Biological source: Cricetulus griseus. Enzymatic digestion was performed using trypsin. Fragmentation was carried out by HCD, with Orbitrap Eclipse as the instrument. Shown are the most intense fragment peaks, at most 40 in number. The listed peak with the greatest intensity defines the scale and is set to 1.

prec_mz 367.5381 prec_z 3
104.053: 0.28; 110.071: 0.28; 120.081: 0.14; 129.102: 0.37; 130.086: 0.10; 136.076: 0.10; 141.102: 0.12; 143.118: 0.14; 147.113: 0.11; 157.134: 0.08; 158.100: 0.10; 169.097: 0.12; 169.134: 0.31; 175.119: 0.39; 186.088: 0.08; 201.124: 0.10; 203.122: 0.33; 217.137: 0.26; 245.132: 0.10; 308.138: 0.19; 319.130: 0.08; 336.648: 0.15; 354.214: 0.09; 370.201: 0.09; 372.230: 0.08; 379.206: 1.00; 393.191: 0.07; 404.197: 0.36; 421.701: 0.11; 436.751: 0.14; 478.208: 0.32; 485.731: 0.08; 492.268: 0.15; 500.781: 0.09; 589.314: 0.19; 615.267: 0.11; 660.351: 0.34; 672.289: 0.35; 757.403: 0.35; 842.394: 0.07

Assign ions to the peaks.
379.206 is y7(2+); 129.102 is y1-H2O; 404.197 is y3; 757.403 is y7; 660.351 is y6; 104.053 is imm. M; 217.137 is a2; 589.314 is y5; 147.113 is y1; 245.132 is b2; 130.086 is y1-NH3; 354.214 is PAGK internal

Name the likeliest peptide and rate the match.
IMVPAGKPC[+57.0215]K
ID confidence: near certain
Further peaks fit a co-eluting peptide: MGAGLGHGMDR/3 at m/z 367.84, with 175.119 is y1; 478.208 is y4; 615.267 is y5; 672.289 is y6; 842.394 is y8